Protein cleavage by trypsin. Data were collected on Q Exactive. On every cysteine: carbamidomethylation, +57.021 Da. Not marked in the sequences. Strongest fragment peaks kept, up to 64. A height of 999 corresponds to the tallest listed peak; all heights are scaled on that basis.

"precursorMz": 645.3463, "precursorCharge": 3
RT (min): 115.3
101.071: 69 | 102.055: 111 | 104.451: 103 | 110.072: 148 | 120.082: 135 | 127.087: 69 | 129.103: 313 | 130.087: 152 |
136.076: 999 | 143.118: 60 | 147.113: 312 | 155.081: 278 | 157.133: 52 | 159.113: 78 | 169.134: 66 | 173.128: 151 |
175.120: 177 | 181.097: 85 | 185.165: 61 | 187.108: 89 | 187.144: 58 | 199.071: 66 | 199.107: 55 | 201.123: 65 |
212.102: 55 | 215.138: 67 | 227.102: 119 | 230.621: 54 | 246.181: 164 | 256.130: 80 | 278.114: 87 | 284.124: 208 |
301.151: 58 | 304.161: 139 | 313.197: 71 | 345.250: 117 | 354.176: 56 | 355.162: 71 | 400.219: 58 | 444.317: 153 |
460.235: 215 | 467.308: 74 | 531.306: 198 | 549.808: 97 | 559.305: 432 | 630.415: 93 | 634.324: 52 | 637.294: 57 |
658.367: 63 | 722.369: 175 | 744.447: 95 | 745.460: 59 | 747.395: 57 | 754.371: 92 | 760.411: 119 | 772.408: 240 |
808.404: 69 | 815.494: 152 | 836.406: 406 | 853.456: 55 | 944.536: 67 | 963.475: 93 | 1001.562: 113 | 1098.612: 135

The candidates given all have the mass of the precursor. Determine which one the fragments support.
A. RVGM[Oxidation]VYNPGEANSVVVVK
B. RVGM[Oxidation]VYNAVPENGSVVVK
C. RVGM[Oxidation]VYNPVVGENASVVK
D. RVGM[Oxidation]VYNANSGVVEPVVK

RVGM[Oxidation]VYNPGEANSVVVVK, choice A.

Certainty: 0.99
Marked peaks:
immonium Y	136.076
b5	559.305
b7	836.406
y1-H2O	129.103
y1	147.113
internal PG	155.081
b7-CH4SO	772.408
b4	460.235
internal PGE	284.124
a5	531.306
b6	722.369
y2	246.181
y4	444.317
y8	815.494
y1-NH3	130.087
y3 2+	173.128
y11	1098.612
y3	345.250
y10	1001.562
immonium E	102.055
y11 2+	549.808
y7	744.447
y6	630.415
internal SV	187.108
internal YN	278.114
internal SV-CO	159.113
b3	313.197
internal PGEA	355.162
internal PG-CO	127.087
y9	944.536
b6-CH4SO	658.367
internal NSV	301.151
internal NSVV	400.219
internal NP	212.102
b4 2+	230.621